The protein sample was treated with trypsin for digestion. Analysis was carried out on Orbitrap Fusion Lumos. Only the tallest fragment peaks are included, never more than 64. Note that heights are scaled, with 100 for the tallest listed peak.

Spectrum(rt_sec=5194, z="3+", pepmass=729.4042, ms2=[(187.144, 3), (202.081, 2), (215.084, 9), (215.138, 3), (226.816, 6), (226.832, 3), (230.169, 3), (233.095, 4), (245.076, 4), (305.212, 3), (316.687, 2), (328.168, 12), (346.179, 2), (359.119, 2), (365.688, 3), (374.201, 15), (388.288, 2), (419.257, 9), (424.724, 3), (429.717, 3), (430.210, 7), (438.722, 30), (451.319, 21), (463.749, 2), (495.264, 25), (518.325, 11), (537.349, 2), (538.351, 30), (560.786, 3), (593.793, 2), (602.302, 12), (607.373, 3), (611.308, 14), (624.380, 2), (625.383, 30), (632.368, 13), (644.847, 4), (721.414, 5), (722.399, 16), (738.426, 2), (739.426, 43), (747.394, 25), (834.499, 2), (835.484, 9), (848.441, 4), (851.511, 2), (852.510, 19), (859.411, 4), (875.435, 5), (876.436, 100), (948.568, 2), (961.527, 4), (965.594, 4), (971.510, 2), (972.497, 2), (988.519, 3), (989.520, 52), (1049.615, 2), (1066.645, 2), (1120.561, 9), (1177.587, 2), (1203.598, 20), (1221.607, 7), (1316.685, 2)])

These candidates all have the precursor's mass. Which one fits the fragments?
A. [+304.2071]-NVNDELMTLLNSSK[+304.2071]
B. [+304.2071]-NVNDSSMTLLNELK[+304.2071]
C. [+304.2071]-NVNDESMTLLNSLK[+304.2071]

A fits best. Ion matches (b and y): 15 for A, 5 for B and 6 for C.

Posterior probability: 99%
Marked peaks: 451.319 -> y1, 538.351 -> y2, 625.383 -> y3, 739.426 -> y4, 852.510 -> y5, 965.594 -> y6, 1066.645 -> y7, 419.257 -> b1, 518.325 -> b2, 632.368 -> b3, 747.394 -> b4, 876.436 -> b5, 989.520 -> b6, 1120.561 -> b7, 1221.607 -> b8, 607.373 -> y3-H2O, 721.414 -> y4-H2O, 722.399 -> y4-NH3, 834.499 -> y5-H2O, 835.484 -> y5-NH3, 948.568 -> y6-NH3, 1049.615 -> y7-NH3, 859.411 -> b5-NH3, 971.510 -> b6-H2O, 972.497 -> b6-NH3, 1203.598 -> b8-H2O, 1316.685 -> b9-H2O, 848.441 -> a5, 961.527 -> a6, 187.144 -> int(TL-CO), 202.081 -> int(NS), 215.084 -> int(MT-H2O), 215.138 -> int(TL), 233.095 -> int(MT), 245.076 -> int(DE), 328.168 -> int(LMT-H2O), 346.179 -> int(LMT), 359.119 -> int(NDE), 305.212 -> tag ion